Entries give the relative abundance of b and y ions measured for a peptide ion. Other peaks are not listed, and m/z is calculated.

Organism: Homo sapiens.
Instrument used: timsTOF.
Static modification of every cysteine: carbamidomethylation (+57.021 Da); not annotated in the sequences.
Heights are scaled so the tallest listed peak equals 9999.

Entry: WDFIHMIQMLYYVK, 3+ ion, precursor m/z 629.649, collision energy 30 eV
302.114 9999 = b(2)
572.308 8168 = y(4)
685.392 4199 = y(5)
816.432 6181 = y(6)
850.931 7939 = y(13) 2+
943.449 2367 = b(7)
944.491 9081 = y(7)

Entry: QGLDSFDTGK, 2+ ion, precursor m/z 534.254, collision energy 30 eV
299.171 7616 = b(3)
305.182 5873 = y(3)
420.209 5117 = y(4)
567.277 7382 = y(5)
654.309 3081 = y(6)
763.326 5292 = b(7)
769.336 9999 = y(7)
864.373 4360 = b(8)
939.442 2151 = y(9)

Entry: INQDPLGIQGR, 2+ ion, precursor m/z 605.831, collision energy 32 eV
228.134 373 = b(2)
232.140 311 = y(2)
356.193 593 = b(3)
360.199 1387 = y(3)
471.220 1788 = b(4)
473.283 296 = y(4)
530.305 3801 = y(5)
568.273 822 = b(5)
643.389 923 = y(6)
681.357 440 = b(6)
738.378 588 = b(7)
740.441 9999 = y(7)
851.462 282 = b(8)
855.468 1682 = y(8)
979.521 186 = b(9)
983.527 1778 = y(9)
1097.570 588 = y(10)

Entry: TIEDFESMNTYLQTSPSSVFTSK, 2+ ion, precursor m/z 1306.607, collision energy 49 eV
335.193 4106 = y(3)
344.182 2705 = b(3)
459.209 2802 = b(4)
482.261 9999 = y(4)
581.329 3913 = y(5)
606.277 2705 = b(5)
668.361 3332 = y(6)
735.320 2270 = b(6)
755.393 1981 = y(7)
822.352 4155 = b(7)
852.446 8212 = y(8)
939.478 3430 = y(9)
953.392 4348 = b(8)
1040.526 7099 = y(10)
1067.435 2561 = b(9)
1168.483 2319 = b(10)
1168.584 2319 = y(11)
1281.668 3767 = y(12)
1444.630 1401 = b(12)
1444.732 3962 = y(13)
1545.780 1739 = y(14)

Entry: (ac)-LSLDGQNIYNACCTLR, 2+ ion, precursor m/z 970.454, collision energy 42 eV
288.203 8183 = y(2)
389.251 1753 = y(3)
471.245 8764 = b(4)
528.266 3635 = b(5)
549.281 3117 = y(4)
656.325 3117 = b(6)
709.312 4609 = y(5)
770.368 4741 = b(7)
780.349 5781 = y(6)
883.452 9999 = b(8)
894.392 5454 = y(7)
1046.515 5971 = b(9)
1057.455 5000 = y(8)
1170.539 4741 = y(9)
1231.595 2337 = b(11)
1284.582 2467 = y(10)
1412.641 5258 = y(11)
1469.662 2208 = y(12)
1551.657 4221 = b(13)

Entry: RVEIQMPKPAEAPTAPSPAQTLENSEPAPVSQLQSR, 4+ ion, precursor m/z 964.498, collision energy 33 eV
262.151 2455 = y(2)
390.210 4545 = y(3)
457.756 5092 = y(8) 2+
503.294 3044 = y(4)
541.801 9999 = y(10) 2+
606.323 6318 = y(11) 2+
626.362 1999 = b(5)
631.352 2091 = y(5)
640.345 4545 = b(11) 2+
649.839 4499 = y(12) 2+
675.864 8183 = b(12) 2+
706.860 4226 = y(13) 2+
718.384 2228 = y(6)
757.403 2680 = b(6)
771.381 3137 = y(14) 2+
810.432 4226 = b(15) 2+
878.447 1727 = y(16) 2+
902.475 2817 = b(17) 2+
914.505 9638 = y(8)
982.550 1363 = b(8)
985.543 1590 = y(9)
986.520 2181 = b(19) 2+
1026.521 2910 = y(19) 2+
1050.549 6772 = b(20) 2+
1082.595 8271 = y(10)
1101.073 2500 = b(21) 2+
1118.564 3635 = y(21) 2+
1211.638 2680 = y(11)
1222.136 1318 = b(23) 2+
1279.158 3772 = b(24) 2+
1298.670 2363 = y(12)
1387.195 1455 = b(26) 2+
1388.691 3364 = y(27) 2+
1412.713 1909 = y(13)
1471.240 3681 = b(28) 2+

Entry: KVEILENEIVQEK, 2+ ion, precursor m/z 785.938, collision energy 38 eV
228.171 9848 = b(2)
276.155 9770 = y(2)
357.213 9999 = b(3)
404.214 8485 = y(3)
470.297 3635 = b(4)
503.282 6742 = y(4)
583.381 4091 = b(5)
616.366 7499 = y(5)
712.424 5532 = b(6)
745.409 2954 = y(6)
826.467 8334 = b(7)
859.452 7953 = y(7)
955.509 3332 = b(8)
988.495 2954 = y(8)
1068.594 3940 = b(9)
1101.579 3789 = y(9)
1167.662 9848 = b(10)
1214.663 4167 = y(10)
1295.721 2500 = b(11)
1343.705 4470 = y(11)
1424.763 2197 = b(12)
1442.774 6059 = y(12)

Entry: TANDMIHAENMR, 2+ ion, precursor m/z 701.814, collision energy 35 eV
287.135 161 = b(3)
306.159 565 = y(2)
402.162 2666 = b(4)
420.202 1418 = y(3)
533.202 2048 = b(5)
549.245 1841 = y(4)
620.282 5512 = y(5)
646.286 1081 = b(6)
757.341 9999 = y(6)
783.345 1560 = b(7)
854.383 640 = b(8)
870.425 4460 = y(7)
983.425 361 = b(9)
1001.466 1103 = y(8)
1097.468 315 = b(10)
1116.492 568 = y(9)
1228.509 108 = b(11)
1230.535 621 = y(10)

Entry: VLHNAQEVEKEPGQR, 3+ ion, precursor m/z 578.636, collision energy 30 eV
293.651 5258 = y(5) 2+
350.219 4016 = b(3)
357.698 5620 = y(6) 2+
360.199 2610 = y(3)
396.704 3374 = b(7) 2+
422.220 2932 = y(7) 2+
457.252 7592 = y(4)
464.262 2008 = b(4)
471.754 4096 = y(8) 2+
535.299 2651 = b(5)
536.275 3454 = y(9) 2+
586.294 7148 = y(5)
635.823 5180 = y(11) 2+
639.328 4177 = b(11) 2+
663.357 4938 = b(6)
692.844 5419 = y(12) 2+
714.389 3574 = y(6)
716.365 3012 = b(13) 2+
761.374 9999 = y(13) 2+
792.400 2008 = b(7)
817.916 1927 = y(14) 2+
843.432 2008 = y(7)
891.468 1606 = b(8)
942.500 3174 = y(8)
1020.511 2329 = b(9)
1071.543 1326 = y(9)
1148.606 2490 = b(10)
1199.601 2248 = y(10)
1270.639 1405 = y(11)

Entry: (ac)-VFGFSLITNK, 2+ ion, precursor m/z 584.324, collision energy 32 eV
261.156 4814 = y(2)
289.155 2120 = b(2)
346.176 3037 = b(3)
362.203 2292 = y(3)
475.287 2263 = y(4)
493.245 1376 = b(4)
580.277 2178 = b(5)
588.372 1003 = y(5)
675.404 4211 = y(6)
693.361 1604 = b(6)
806.445 2407 = b(7)
822.472 2693 = y(7)
879.493 9999 = y(8)
1026.562 1661 = y(9)

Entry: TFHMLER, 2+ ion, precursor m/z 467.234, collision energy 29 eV
249.123 1147 = b(2)
304.162 2934 = y(2)
386.182 1537 = b(3)
417.246 2890 = y(3)
517.223 1996 = b(4)
548.286 4931 = y(4)
630.307 2317 = b(5)
685.345 9999 = y(5)
832.413 1399 = y(6)